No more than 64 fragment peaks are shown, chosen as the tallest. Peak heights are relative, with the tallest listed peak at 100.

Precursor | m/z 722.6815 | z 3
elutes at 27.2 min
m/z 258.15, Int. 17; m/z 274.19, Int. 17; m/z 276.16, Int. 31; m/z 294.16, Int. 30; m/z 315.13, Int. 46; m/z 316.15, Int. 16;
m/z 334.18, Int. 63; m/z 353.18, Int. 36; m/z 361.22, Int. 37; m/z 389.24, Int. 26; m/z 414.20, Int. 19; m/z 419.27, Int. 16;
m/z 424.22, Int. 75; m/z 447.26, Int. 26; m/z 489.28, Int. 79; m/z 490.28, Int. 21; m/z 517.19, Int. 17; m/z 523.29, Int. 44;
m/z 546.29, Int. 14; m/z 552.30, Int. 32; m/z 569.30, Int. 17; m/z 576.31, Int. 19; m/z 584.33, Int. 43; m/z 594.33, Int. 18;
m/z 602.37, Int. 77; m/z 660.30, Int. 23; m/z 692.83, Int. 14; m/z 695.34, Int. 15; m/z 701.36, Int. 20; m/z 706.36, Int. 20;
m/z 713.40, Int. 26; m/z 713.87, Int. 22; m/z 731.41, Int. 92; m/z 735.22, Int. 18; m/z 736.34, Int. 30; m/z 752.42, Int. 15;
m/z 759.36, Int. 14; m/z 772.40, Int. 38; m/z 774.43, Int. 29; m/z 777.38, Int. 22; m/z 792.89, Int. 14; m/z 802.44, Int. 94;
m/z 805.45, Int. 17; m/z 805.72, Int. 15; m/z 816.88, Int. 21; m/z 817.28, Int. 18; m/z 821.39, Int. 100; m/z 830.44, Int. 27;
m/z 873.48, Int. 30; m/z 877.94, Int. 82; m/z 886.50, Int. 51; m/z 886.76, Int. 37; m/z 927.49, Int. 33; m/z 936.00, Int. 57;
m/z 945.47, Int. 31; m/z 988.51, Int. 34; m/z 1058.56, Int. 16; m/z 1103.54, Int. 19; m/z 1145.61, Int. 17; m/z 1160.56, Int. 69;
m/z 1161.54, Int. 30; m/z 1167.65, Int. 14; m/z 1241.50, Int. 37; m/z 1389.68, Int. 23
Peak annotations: 274.19 y(2) +VR; 361.22 y(3) +S; 489.28 y(4) +Q; 602.37 y(5) +I; 731.41 y(6) +E; 802.44 y(7) +A; 873.48 y(8) +A; 988.51 y(9) +D; 1103.54 y(10) +D; 1160.56 y(11) +G; 777.38 b(8); 713.40 y(6)-H2O; 660.30 b(7)-H2O; 759.36 b(8)-H2O
Call: DAFGSSLVTQGDDAAEIQSVR
Confidence: weak
Alternative assignments: DAFGSSLVTQGDDAAELQSVR, weak
Neutral mass: 2165.023 Da

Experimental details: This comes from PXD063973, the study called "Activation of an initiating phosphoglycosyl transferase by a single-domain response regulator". This sample is of Myxococcus xanthus DK 1622 origin. Sample conditions: strain: DK1622 background; material: cells. The digesting enzyme was trypsin. Instrument and fragmentation method: Orbitrap Exploris 480, HCD.